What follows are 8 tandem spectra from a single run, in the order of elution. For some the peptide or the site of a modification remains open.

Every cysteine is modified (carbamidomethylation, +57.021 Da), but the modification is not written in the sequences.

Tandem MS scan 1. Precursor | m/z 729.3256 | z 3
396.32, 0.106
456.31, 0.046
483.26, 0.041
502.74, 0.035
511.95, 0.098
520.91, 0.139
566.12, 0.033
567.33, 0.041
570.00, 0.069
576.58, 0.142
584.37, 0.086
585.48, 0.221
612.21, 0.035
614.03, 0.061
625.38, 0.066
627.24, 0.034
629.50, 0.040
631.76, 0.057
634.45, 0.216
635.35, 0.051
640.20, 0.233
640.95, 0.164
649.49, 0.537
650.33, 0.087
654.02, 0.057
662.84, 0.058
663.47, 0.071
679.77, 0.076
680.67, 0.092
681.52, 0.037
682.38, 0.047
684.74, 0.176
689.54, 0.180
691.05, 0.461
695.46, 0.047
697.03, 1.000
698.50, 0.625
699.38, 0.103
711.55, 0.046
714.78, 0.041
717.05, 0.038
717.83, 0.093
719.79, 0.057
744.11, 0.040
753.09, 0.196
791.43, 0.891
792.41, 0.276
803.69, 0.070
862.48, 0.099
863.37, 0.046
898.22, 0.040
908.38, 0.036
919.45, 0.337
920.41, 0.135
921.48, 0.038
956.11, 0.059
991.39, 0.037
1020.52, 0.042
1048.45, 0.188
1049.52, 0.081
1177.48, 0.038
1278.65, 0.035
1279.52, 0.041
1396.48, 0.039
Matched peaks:
396.32  b3-H2O or y7^2
456.31  b8-H3PO4^2
483.26  b4-H2O
520.91  b9-H3PO4^2
570.00  b9^2
584.37  b5-H3PO4
585.48  b10-H3PO4^2
614.03  b11-H3PO4^2
634.45  b10^2
640.20  y12^2
649.49  b12-H3PO4^2
662.84  b11^2
680.67  b18^3
682.38  b5
689.54  b12-H2O^2
697.03  precursor-H3PO4^3
698.50  b12^2
753.09  y14^2
791.43  y7
792.41  y7 13C
862.48  y8
863.37  y8 13C
908.38  b7
919.45  y9
920.41  y9 13C
956.11  b17^2
991.39  b8-H2O
1020.52  b18^2
1048.45  y10
1049.52  y10 13C
1177.48  y11
1278.65  y12
Interpretation: RKEST(ph)PETEEGAPTTSEEK - 0.50; else RKES(ph)TPETEEGAPTTSEEK - 0.45

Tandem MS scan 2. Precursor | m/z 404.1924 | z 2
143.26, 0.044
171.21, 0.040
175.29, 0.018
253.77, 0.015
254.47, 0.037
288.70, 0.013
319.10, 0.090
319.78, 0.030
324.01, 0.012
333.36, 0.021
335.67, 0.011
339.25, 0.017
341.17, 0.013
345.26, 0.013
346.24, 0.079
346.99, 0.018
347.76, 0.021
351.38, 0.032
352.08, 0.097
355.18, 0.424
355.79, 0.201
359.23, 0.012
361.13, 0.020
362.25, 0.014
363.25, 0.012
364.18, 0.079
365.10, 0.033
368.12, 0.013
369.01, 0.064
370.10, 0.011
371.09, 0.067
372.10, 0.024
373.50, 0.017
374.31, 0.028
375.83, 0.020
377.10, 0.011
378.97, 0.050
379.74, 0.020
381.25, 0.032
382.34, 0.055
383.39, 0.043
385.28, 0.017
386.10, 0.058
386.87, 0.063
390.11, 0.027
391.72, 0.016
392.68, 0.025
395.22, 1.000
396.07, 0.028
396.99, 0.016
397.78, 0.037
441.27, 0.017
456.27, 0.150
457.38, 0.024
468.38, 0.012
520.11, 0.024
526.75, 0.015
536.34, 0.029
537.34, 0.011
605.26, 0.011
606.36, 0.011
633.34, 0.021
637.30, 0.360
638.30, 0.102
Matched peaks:
143.26  a2
171.21  b2
319.10  y5^2
341.17  b4-H3PO4
352.08  b3
355.18  precursor-H3PO4^2
395.22  precursor-H2O^2
456.27  y4
457.38  y4 13C
536.34  b5
537.34  b5 13C
633.34  b6
637.30  y5
Interpretation: AVT(ph)SPPR - 0.95

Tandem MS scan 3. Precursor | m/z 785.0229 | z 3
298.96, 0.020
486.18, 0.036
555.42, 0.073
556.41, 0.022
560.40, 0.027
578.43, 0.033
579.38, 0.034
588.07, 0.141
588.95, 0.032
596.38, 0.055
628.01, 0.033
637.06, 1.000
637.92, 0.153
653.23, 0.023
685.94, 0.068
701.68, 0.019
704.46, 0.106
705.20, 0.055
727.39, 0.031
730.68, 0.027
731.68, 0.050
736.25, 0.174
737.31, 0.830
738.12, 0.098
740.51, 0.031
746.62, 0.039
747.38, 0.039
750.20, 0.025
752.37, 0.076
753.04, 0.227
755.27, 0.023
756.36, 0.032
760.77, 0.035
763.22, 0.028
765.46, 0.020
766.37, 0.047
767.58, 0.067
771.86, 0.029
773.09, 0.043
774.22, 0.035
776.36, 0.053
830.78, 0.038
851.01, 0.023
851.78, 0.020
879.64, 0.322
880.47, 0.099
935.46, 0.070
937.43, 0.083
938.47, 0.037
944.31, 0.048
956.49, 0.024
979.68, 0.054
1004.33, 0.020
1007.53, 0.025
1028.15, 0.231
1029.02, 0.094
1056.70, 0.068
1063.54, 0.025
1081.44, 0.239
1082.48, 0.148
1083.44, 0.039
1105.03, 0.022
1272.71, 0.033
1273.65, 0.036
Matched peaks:
555.42  y5
556.41  y5 13C
578.43  b7-H2O
588.07  y11-H3PO4^2
596.38  b7
637.06  y11^2
704.46  y6-H2O or y21-H3PO4^3
737.31  y21^3
851.01  b18-H3PO4^2
879.64  y16^2
1007.53  y20-H3PO4^2
1028.15  y19^2
1063.54  b12-H2O
1081.44  b12
1082.48  b12 13C
1105.03  y21^2
1272.71  y11
Interpretation: SGPGPAEPGSEDPPLSRS(ph)PGPER - 0.90; else SGPGPAEPGSEDPPLS(ph)RSPGPER - 0.05

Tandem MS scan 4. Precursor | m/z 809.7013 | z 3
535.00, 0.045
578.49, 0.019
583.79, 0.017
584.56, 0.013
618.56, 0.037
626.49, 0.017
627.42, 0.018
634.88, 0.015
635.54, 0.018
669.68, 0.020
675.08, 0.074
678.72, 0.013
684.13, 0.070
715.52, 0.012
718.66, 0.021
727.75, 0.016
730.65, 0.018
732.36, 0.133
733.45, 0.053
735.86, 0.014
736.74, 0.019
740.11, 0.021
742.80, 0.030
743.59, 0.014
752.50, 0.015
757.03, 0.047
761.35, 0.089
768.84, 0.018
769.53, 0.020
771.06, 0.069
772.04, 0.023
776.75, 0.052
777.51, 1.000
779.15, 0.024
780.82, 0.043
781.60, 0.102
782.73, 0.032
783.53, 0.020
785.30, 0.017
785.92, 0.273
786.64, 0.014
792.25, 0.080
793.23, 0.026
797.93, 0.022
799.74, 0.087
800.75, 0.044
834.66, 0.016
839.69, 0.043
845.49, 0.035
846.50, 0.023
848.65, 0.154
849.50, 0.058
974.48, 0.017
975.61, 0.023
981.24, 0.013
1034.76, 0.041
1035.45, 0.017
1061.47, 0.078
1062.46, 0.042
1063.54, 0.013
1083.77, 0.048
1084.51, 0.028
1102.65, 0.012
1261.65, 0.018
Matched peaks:
535.00  b9-H3PO4^2
684.13  b11^2
732.36  y6
733.45  y6 13C
742.80  b13-H3PO4^2
777.51  precursor-H3PO4^3
792.25  b13^2
799.74  b14-H3PO4^2
845.49  y7
846.50  y7 13C
848.65  b14^2
1034.76  b18-H3PO4^2
1061.47  y9
1062.46  y9 13C
1083.77  b18^2
Interpretation: RMS(ph)REPTLDSISELPEEDSR - 0.60; else RMSREPT(ph)LDSISELPEEDSR - 0.25

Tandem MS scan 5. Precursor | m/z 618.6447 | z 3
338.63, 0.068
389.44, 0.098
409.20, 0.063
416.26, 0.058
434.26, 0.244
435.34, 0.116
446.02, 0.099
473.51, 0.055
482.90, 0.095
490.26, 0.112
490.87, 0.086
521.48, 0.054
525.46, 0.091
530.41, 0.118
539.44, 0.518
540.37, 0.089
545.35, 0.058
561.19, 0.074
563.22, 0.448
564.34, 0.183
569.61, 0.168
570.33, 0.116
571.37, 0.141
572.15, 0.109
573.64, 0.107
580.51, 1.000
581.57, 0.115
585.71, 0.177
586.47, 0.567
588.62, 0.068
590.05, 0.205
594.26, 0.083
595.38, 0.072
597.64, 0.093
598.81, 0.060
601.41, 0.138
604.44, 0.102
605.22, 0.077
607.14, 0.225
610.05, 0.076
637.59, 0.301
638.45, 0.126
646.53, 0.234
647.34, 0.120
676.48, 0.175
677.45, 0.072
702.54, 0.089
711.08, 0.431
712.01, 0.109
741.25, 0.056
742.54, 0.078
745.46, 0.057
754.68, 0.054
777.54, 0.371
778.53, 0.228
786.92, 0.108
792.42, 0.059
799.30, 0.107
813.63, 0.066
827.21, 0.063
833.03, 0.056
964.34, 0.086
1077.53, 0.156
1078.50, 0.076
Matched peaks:
389.44  y7^2
409.20  b7^2
416.26  y4-H2O
434.26  y4
446.02  y8^2
482.90  b8^2
490.26  b9-H3PO4^2
521.48  b5-H3PO4
530.41  b9-H2O^2
539.44  b9^2
545.35  y5-H2O
563.22  y5
564.34  y5 13C
586.47  precursor-H3PO4^3
590.05  b10^2
597.64  b11-H3PO4^2
637.59  b11-H2O^2
646.53  b11^2
676.48  y6
677.45  y6 13C
711.08  b12^2
745.46  b13-H2O^2
754.68  b13^2
777.54  y7
778.53  y7 13C
799.30  b7-H2O or y14^2
964.34  b8
1077.53  b9
1078.50  b9 13C
Interpretation: TRPPS(ph)PTFITIESTAR - 0.80; else T(ph)RPPSPTFITIESTAR - 0.10; else TRPPSPT(ph)FITIESTAR - 0.05

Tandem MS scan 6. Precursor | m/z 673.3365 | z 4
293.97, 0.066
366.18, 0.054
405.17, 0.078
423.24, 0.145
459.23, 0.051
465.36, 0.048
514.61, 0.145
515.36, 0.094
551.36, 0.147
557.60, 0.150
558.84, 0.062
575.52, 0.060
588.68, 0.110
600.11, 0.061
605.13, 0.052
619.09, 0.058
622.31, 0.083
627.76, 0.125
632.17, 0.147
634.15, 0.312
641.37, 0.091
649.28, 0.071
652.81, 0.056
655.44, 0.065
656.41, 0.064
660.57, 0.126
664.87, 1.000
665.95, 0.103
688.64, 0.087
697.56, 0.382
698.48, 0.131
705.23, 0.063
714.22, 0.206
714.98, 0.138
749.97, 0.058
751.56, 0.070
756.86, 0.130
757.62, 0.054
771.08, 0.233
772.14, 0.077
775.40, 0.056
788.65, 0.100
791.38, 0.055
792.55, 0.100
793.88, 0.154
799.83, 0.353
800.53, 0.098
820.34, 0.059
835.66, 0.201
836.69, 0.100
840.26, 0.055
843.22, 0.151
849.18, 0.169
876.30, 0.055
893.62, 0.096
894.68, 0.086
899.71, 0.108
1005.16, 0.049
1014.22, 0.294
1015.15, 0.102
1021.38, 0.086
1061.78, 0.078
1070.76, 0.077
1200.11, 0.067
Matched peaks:
405.17  y3-H2O
423.24  y3
514.61  b14^3 or b10^2
551.36  y4
557.60  b15^3
588.68  b11^2
632.17  b12^2
641.37  b6
649.28  y10^2
697.56  b13^2
714.22  b19^3
756.86  b20^3
771.08  b14^2
775.40  y6-NH3
792.55  y6
799.83  b21^3
835.66  b15^2
893.62  y7
899.71  b16^2
1005.16  b18-H2O^2
1014.22  b18^2
1021.38  y8
1070.76  b19^2
Interpretation: KRIEGGSSNVFSMFEQTQIQEFK - 0.99

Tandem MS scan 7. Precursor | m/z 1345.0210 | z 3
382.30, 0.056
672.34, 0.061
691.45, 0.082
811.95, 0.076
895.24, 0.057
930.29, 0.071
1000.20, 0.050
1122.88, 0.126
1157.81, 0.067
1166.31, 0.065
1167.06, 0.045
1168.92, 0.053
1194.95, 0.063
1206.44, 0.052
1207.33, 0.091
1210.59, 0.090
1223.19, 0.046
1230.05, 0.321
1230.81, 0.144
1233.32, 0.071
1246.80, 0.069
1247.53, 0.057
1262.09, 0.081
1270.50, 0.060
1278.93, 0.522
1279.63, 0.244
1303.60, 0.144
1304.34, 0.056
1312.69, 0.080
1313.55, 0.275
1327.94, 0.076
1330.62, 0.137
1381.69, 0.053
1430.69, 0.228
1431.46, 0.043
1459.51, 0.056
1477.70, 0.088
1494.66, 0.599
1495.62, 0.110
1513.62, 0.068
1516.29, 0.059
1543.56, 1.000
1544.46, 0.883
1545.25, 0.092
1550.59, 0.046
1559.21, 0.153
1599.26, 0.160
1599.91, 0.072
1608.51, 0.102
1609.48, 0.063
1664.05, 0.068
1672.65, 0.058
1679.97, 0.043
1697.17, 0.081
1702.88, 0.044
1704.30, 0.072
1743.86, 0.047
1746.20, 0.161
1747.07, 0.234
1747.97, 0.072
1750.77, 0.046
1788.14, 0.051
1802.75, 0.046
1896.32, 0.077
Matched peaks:
672.34  b6-H2O
1122.88  y21^2
1166.31  y22^2
1207.33  b23^2 or y34^3
1210.59  y11
1230.05  y24^2
1246.80  b24-H2O^2
1278.93  y25^2
1303.60  y26-H3PO4^2
1313.55  b12-NH3
1330.62  b12
1430.69  y28^2
1477.70  b13
1494.66  y29^2
1543.56  y30^2
1559.21  y31-H3PO4^2
1599.26  y31-H2O^2 or y31-NH3^2
1672.65  y32^2
1697.17  y33-H3PO4^2
1702.88  b16
1746.20  y33^2
1788.14  y16
Interpretation: EATLQFEEPEGVFPGASSAAQVS(ph)PVTIKPLITLTAEPK - 0.65; else EATLQFEEPEGVFPGASSAAQVSPVTIKPLIT(ph)LTAEPK - 0.10; else EATLQFEEPEGVFPGASSAAQVSPVT(ph)IKPLITLTAEPK - 0.05; else EATLQFEEPEGVFPGASSAAQVSPVTIKPLITLT(ph)AEPK - 0.05

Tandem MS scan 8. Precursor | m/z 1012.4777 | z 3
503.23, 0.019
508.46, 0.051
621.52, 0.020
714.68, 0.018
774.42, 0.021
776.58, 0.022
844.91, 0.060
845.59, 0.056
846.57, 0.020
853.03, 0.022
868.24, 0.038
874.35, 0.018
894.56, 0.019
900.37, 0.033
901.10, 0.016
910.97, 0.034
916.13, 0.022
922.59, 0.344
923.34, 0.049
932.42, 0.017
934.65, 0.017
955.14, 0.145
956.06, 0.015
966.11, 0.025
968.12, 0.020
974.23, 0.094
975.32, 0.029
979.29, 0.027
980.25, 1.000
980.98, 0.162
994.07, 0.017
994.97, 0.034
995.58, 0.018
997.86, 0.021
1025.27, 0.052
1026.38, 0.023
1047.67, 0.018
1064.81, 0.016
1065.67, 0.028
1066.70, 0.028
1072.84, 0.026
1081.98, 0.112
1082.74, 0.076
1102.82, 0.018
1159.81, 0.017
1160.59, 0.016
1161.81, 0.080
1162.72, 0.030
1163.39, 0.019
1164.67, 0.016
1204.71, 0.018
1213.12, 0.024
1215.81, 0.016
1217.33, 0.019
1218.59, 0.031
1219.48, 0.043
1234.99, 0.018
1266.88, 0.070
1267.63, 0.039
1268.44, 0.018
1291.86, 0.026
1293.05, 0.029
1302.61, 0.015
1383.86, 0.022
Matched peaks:
508.46  y4
853.03  y14^2
922.59  y23-H3PO4^3
955.14  y23^3
974.23  y16^2
980.25  precursor-H3PO4^3
994.97  b15^2
1025.27  y17^2
1081.98  y18^2
1161.81  y19^2
1266.88  y21^2
1291.86  y11
Interpretation: (ac)-MYS(ph)PICLTQDEFHPFIEALLPHVR - 0.95

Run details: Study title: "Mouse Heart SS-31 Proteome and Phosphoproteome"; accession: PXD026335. The sample analysed here came from Mus musculus. The study asks how aging changes the heart proteome and phosphoproteome in mice, and whether the mitochondria-targeted peptide elamipretide (SS-31) reverses these changes. Hearts from young mice, old mice, and old mice treated with elamipretide for 8 weeks were analysed by label-free shotgun proteomics. Sample conditions: material: heart; extract: phosphopeptide enrichment (Fe-IMAC); method: LTQ Orbitrap Velos, CID ion trap MS/MS. Proteins were proteolysed with trypsin. The technique used to fragment the peptides was CID. Fragment tolerance: 0.5 m/z.